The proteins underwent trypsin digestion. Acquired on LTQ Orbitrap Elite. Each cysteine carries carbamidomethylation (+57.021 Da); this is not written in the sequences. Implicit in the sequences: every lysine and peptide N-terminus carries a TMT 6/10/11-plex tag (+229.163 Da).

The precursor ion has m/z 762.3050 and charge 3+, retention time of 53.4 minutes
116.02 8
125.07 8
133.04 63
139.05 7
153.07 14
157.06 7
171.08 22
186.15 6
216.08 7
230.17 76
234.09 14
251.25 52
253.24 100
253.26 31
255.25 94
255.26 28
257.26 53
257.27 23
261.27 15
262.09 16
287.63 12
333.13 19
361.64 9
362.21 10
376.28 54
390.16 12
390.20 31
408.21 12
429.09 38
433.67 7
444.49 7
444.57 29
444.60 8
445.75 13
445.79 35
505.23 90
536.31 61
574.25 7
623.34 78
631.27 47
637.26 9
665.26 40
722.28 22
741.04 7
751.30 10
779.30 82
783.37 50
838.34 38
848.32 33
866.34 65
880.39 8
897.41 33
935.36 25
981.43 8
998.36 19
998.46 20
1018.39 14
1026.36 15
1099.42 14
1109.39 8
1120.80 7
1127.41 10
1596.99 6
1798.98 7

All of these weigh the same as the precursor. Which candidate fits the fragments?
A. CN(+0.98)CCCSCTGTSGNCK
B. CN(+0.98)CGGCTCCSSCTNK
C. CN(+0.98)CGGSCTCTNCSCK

The peptide is CN(+0.98)CGGSCTCTNCSCK (C).

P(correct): 0.99
What each peak is: b_2 = 505.23; b_5 = 779.30; y_3 = 623.34; tag ion = 230.17; b_6 = 866.34; imm. C(cam) = 133.04; y_2 = 536.31; y_1 = 376.28; y_4 = 783.37; b_3 = 665.26; a_6 = 838.34; b_6-18 = 848.32; y_5 = 897.41; b_1 = 390.20; b_4 = 722.28; y_6 = 998.46; int CT = 262.09; b_7 = 1026.36; int CT-28 = 234.09; a_8 = 1099.42; a_1 = 362.21; b_8 = 1127.41; a_3 = 637.26; b_8-18 = 1109.39; y_5-17 = 880.39; y_6-17 = 981.43